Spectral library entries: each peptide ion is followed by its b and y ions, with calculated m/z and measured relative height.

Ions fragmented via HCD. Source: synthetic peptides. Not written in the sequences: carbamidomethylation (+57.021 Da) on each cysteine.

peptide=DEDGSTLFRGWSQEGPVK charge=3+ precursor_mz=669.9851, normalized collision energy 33
147.113 192 y(1)+
245.077 474 b(2)+
343.234 90 y(3)+
360.104 89 b(3)+
400.255 293 y(4)+
529.298 68 y(5)+
572.299 103 y(10)++
645.833 200 y(11)++
657.357 31 y(6)+
702.375 153 y(12)++
744.389 151 y(7)+
752.899 358 y(13)++
796.415 174 y(14)++
824.926 647 y(15)++
882.439 999 y(16)++
987.489 66 y(9)+

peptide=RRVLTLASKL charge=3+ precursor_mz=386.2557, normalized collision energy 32
132.102 812 y(1)+
157.108 114 b(2)++
260.197 182 y(2)+
313.210 55 b(2)+
313.708 308 b(5)++
370.250 777 b(6)++
373.245 63 y(7)++
405.769 973 b(7)++
418.266 80 y(4)+
449.285 828 b(8)++
513.333 999 b(9)++
626.410 61 b(5)+
632.398 52 y(6)+
739.494 137 b(6)+
810.531 129 b(7)+

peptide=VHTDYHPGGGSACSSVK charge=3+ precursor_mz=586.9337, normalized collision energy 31
147.113 105 y(1)+
237.135 460 b(2)+
246.181 39 y(2)+
338.182 20 b(3)+
377.169 47 b(6)++
453.209 53 b(4)+
454.206 15 b(8)++
503.735 999 y(11)++
554.744 12 b(11)++
572.264 66 y(12)++
580.276 42 y(5)+
590.263 22 b(12)++
616.273 90 b(5)+
651.313 16 y(6)+
653.796 110 y(13)++
711.309 69 y(14)++
738.345 18 y(7)+
753.331 211 b(6)+
761.833 763 y(15)++
795.367 48 y(8)+
830.363 57 y(16)++
852.388 129 y(9)+
909.409 276 y(10)+
1006.462 543 y(11)+

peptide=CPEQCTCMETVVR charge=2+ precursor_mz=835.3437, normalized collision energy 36
175.119 566 y(1)+
258.091 169 b(2)+
387.133 999 b(3)+
474.303 303 y(4)+
734.387 173 y(6)+
894.417 206 y(7)+
995.465 646 y(8)+
1155.495 953 y(9)+
1283.554 703 y(10)+
1412.597 260 y(11)+

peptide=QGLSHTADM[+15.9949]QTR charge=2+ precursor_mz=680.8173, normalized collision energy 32
175.119 247 y(1)+
186.087 314 b(2)+
299.171 283 b(3)+
386.203 95 b(4)+
404.225 130 y(3)+
479.208 228 b(9)++
488.219 519 y(8)++
523.262 199 b(5)+
531.735 233 y(9)++
551.261 576 y(4)+
588.277 89 y(10)++
616.788 265 y(11)++
666.288 299 y(5)+
737.325 596 y(6)+
838.372 999 y(7)+
975.431 304 y(8)+
1062.463 329 y(9)+

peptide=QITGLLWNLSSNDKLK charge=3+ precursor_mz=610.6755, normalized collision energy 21
147.113 14 y(1)+
242.150 117 b(2)+
396.217 14 y(7)++
452.759 16 y(8)++
509.780 67 y(9)++
602.820 406 y(10)++
659.362 784 y(11)++
704.394 18 y(6)+
715.904 122 y(12)++
744.414 591 y(13)++
791.426 117 y(7)+
794.938 999 y(14)++
851.480 26 y(15)++
926.509 16 b(8)+

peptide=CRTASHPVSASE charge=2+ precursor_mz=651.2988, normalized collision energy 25
148.060 22 y(1)+
235.092 115 y(2)+
317.139 14 b(2)+
357.161 106 b(6)++
393.162 126 y(4)+
405.687 83 b(7)++
455.222 658 b(8)++
489.224 23 b(4)+
492.230 26 y(5)+
498.738 409 b(9)++
534.256 468 b(10)++
571.283 30 y(11)++
576.256 75 b(5)+
577.772 406 b(11)++
589.283 707 y(6)+
713.315 999 b(6)+
726.342 41 y(7)+
810.368 18 b(7)+
813.374 15 y(8)+
909.436 169 b(8)+
985.458 22 y(10)+
1067.505 12 b(10)+

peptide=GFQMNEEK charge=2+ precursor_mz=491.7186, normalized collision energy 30
147.113 170 y(1)+
205.097 399 b(2)+
276.155 240 y(2)+
333.156 174 b(3)+
389.674 94 y(6)++
405.198 90 y(3)+
463.208 19 y(7)++
519.241 439 y(4)+
650.281 999 y(5)+
778.340 987 y(6)+

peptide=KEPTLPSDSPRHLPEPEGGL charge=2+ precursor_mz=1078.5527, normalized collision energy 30
258.145 80 b(2)+
355.198 30 b(3)+
456.245 38 b(4)+
472.240 350 y(5)+
569.329 342 b(5)+
601.283 17 y(6)+
644.836 26 y(12)++
698.336 225 y(7)+
794.392 258 y(15)++
811.420 48 y(8)+
842.936 63 b(15)++
850.934 93 y(16)++
868.441 135 b(8)+
901.458 31 y(17)++
948.479 26 y(9)+
949.984 999 y(18)++
955.984 73 b(17)++
984.495 20 b(18)++
1013.005 39 b(19)++
1014.505 214 y(19)++
1201.632 130 y(11)+
1288.664 167 y(12)+
1458.770 38 b(13)+
1587.776 139 y(15)+

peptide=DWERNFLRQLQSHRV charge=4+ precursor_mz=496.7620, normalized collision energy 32
118.086 44 y(1)+
206.127 60 y(3)++
249.643 63 y(4)++
274.187 78 y(2)+
294.132 23 b(4)++
302.114 93 b(2)+
313.672 14 y(5)++
351.154 27 b(5)++
411.246 219 y(3)+
415.876 35 b(9)+++
424.688 13 b(6)++
428.583 20 y(10)+++
498.278 625 y(4)+
512.294 103 y(8)++
518.631 155 y(12)+++
559.281 87 b(8)++
561.645 999 y(13)+++
568.836 167 y(9)++
587.257 24 b(4)+
623.310 354 b(9)++
623.671 202 y(14)+++
626.337 88 y(5)+
642.370 45 y(10)++
679.852 302 b(10)++
699.392 51 y(11)++
701.300 82 b(5)+
739.421 19 y(6)+
743.881 118 b(11)++
787.397 27 b(12)++
848.369 34 b(6)+

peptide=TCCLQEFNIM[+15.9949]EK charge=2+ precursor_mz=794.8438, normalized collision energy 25
147.113 81 y(1)+
262.086 910 b(2)+
276.155 148 y(2)+
422.116 588 b(3)+
423.191 606 y(3)+
535.200 342 b(4)+
536.275 210 y(4)+
650.318 537 y(5)+
663.259 298 b(5)+
664.305 343 y(10)++
744.320 248 y(11)++
792.302 289 b(6)+
797.386 672 y(6)+
926.429 999 y(7)+
939.370 161 b(7)+
1053.413 62 b(8)+
1054.487 976 y(8)+
1166.497 217 b(9)+
1167.571 561 y(9)+
1327.602 829 y(10)+
1442.575 32 b(11)+

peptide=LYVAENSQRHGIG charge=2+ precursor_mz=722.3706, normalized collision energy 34
277.155 999 b(2)+
376.223 224 b(3)+
383.204 101 y(4)+
434.723 41 y(8)++
447.260 46 b(4)+
499.244 78 y(9)++
534.763 233 y(10)++
539.305 126 y(5)+
584.297 201 y(11)++
599.802 65 b(10)++
628.313 177 b(11)++
665.829 137 y(12)++
667.363 87 y(6)+
684.855 49 b(12)++
754.395 161 y(7)+
868.438 410 y(8)+
997.481 389 y(9)+
1061.537 71 b(9)+
1068.518 856 y(10)+
1167.587 531 y(11)+
1330.650 48 y(12)+

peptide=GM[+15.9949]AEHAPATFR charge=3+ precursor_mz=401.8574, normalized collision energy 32
175.119 147 y(1)+
205.064 91 b(2)+
212.121 4 y(3)++
271.605 39 b(5)++
276.101 13 b(3)+
296.166 348 y(5)++
307.124 4 b(6)++
322.187 76 y(2)+
331.685 11 y(6)++
391.169 11 b(8)++
400.214 119 y(7)++
405.144 15 b(4)+
423.235 278 y(3)+
464.735 16 y(8)++
494.272 390 y(4)+
500.254 46 y(9)++
542.203 38 b(5)+
573.772 3 y(10)++
591.325 999 y(5)+
613.240 24 b(6)+
662.362 232 y(6)+
799.421 45 y(7)+

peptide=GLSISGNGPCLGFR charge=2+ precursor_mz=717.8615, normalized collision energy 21
171.113 84 b(2)+
175.119 131 y(1)+
258.145 251 b(3)+
322.187 78 y(2)+
371.229 147 b(4)+
379.209 394 y(3)+
458.261 188 b(5)+
460.724 9 y(8)++
492.293 89 y(4)+
515.282 36 b(6)+
532.751 141 y(10)++
589.293 261 y(11)++
629.325 77 b(7)+
632.809 513 y(12)++
652.324 38 y(5)+
686.347 120 b(8)+
689.351 62 y(13)++
749.376 382 y(6)+
806.398 506 y(7)+
920.441 206 y(8)+
943.430 24 b(10)+
977.462 583 y(9)+
1056.514 70 b(11)+
1064.494 999 y(10)+
1113.536 15 b(12)+
1177.578 68 y(11)+
1260.604 37 b(13)+
1264.610 83 y(12)+